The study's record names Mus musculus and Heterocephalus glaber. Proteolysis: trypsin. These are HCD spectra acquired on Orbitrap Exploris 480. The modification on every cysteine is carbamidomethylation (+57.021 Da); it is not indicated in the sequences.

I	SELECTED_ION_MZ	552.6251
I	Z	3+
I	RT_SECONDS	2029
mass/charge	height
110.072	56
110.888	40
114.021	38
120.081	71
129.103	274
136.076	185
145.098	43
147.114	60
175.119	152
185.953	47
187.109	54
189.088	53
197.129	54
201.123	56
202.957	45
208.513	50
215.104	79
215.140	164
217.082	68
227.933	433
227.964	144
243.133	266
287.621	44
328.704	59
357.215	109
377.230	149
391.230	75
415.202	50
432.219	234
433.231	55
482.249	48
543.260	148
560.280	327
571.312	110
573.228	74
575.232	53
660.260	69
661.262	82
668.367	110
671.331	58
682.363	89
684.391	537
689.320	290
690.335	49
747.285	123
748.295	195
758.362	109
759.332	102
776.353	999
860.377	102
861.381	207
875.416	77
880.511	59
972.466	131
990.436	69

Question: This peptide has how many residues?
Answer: The peptide has 14 residues.

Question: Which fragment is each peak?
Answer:
- 175.119: y1+ +R
- 432.219: y3+ +QE
- 560.280: y4+ +Q
- 689.320: y5+ +E
- 776.353: y6+ +S
- 875.416: y7+ +V
- 972.466: y8+ +P
- 215.104: b2+ +VD
- 571.312: b5+ +IKD
- 684.391: b6+ +L
- 391.230: b7++ +P
- 880.511: b8+ +V
- 543.260: y4-NH3+
- 759.332: y6-NH3+
- 187.109: a2+
- 189.088: int. SE-CO
- 197.129: int. PV
- 217.082: int. SE
- 357.215: int. DIK

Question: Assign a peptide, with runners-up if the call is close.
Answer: VDIKDLPVSEQQER
Confidence: almost certain, 99%